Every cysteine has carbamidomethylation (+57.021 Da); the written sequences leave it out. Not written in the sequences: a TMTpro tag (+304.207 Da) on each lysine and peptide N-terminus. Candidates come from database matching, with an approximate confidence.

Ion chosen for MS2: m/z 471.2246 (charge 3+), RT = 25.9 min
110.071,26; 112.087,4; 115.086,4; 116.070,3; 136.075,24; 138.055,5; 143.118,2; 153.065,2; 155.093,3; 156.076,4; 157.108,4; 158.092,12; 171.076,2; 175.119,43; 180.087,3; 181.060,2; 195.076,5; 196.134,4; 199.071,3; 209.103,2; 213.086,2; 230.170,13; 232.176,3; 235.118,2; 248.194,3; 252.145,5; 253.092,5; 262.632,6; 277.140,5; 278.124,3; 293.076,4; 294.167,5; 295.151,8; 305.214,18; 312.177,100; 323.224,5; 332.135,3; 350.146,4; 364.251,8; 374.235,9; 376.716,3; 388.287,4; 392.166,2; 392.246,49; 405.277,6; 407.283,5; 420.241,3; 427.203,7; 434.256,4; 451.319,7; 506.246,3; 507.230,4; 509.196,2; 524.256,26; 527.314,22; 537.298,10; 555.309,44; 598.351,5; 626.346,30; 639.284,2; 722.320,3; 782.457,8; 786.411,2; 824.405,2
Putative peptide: SYAM[Oxidation]DPDHR (firm)
Mods: oxidation on M4
Formula: C53[13C]7H91N15[15N]2O20S
Calculated monoisotopic mass: 1410.6523 Da
Explained intensity: 76%
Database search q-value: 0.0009
Protein's organism: Mus musculus
Precursor neutral mass: 1410.652 Da
Stretches of unproven order: none
Ions assigned: 175.119 [y1] | 312.177 [y2] | 427.203 [y3] | 524.256 [y4] | 262.632 [y4(2+)] | 639.284 [y5] | 392.246 [b1] | 555.309 [b2] | 626.346 [b3] | 157.108 [y1-18] | 158.092 [y1-17] | 294.167 [y2-18] | 295.151 [y2-17] | 506.246 [y4-18] | 507.230 [y4-17] | 722.320 [y6-64] | 537.298 [b2-18] | 824.405 [b5-64] | 364.251 [a1] | 527.314 [a2] | 598.351 [a3] | 213.086 [DP internal] | 253.092 [DH internal] | 350.146 [PDH internal] | 110.071 [immonium H] | 112.087 [immonium R-17] | 136.075 [immonium Y] | 305.214 [tag ion]

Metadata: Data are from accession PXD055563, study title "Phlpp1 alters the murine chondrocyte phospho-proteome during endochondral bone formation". The biological source of the sample is Mus musculus. The sample: material: chondrocytes; extract: total protein (unenriched); fraction: 02. The digesting enzyme was trypsin. Mass spectrometer used: Orbitrap Fusion Lumos.